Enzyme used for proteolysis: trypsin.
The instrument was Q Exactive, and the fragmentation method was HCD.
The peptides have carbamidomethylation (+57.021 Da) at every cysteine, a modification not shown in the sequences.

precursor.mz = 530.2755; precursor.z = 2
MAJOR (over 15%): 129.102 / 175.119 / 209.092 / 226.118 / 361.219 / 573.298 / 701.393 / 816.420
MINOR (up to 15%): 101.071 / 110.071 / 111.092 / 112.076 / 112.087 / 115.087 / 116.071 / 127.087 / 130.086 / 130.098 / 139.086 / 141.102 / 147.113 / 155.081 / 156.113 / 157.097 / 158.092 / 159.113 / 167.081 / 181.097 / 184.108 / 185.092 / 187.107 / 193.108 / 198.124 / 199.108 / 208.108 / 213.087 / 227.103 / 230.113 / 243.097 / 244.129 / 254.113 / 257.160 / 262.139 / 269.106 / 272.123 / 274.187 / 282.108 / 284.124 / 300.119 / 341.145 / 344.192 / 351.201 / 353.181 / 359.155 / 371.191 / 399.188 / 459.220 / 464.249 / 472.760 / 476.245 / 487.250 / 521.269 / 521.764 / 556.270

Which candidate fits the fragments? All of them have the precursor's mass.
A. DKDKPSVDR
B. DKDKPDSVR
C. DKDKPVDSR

B
The matched b and y ions number 10 for A, 12 for B and 10 for C.

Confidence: high
Labelled peaks: y(5) at 573.30, y(3) at 361.22, b(2)-H2O at 226.12, y(1) at 175.12, y(6) at 701.39, y(7) at 816.42, y(8)^2 at 472.76, b(2) at 244.13, int PD at 213.09, b(3) at 359.16, int PDS at 300.12, y(1)-NH3 at 158.09, int SV-CO at 159.11, precursor-NH3^2 at 521.76, b(3)-H2O at 341.15, precursor-H2O^2 at 521.27, b(2)-NH3 at 227.10, int PDS-H2O at 282.11, y(5)-NH3 at 556.27, int SV at 187.11, int PD-CO at 185.09, b(4) at 487.25, y(4) at 476.25, y(2) at 274.19, y(2)-NH3 at 257.16, y(6)^2 at 351.20, y(3)-NH3 at 344.19, R-NH3 immonium at 112.09, y(4)-NH3 at 459.22, y(4)-NH3^2 at 230.11, y(8)-NH3^2 at 464.25, int PDSV at 399.19